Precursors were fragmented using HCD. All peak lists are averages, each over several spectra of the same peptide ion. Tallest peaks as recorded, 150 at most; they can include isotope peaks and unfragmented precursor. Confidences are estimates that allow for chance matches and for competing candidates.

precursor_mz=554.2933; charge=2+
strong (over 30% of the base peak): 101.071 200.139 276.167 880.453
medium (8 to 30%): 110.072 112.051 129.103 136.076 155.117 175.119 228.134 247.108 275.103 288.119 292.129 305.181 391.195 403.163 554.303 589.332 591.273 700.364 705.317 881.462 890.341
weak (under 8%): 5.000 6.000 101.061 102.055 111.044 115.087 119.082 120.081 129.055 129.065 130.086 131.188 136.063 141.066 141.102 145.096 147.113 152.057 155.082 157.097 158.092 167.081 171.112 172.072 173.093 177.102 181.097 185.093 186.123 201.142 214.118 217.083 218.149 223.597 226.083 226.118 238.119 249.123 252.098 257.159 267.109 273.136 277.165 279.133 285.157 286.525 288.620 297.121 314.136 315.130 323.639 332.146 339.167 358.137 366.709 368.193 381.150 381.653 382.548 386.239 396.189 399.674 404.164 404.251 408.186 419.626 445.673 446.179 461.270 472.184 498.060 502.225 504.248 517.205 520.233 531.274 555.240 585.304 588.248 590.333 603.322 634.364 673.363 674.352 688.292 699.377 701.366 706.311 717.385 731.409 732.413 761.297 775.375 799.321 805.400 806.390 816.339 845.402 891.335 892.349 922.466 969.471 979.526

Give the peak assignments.
147.113 y1 +K | 218.149 y2 +A | 305.181 y3 +S | 404.251 y4 +V | 461.270 y5 +G | 589.332 y7 +GA | 717.385 y8 +Q | 880.453 y9 +Y | 979.526 y10 +V | 129.065 b1 +[Carbamidomethyl]-A | 228.134 b2 +V | 391.195 b3 +Y | 129.103 y1-H2O | 130.086 y1-NH3 | 386.239 y4-H2O | 699.377 y8-H2O | 700.364 y8-NH3 | 502.225 b4-NH3 | 101.071 a1 | 200.139 a2 | 157.097 internal GV | 285.157 internal GAGV | 292.129 internal YQ | 136.076 Y immonium | 201.142 a2 13C | 590.333 y7 13C | 701.366 y8-NH3 13C | 881.462 y9 13C

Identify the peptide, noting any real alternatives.
[Carbamidomethyl]-AVYQGAGVSAK, probability 99%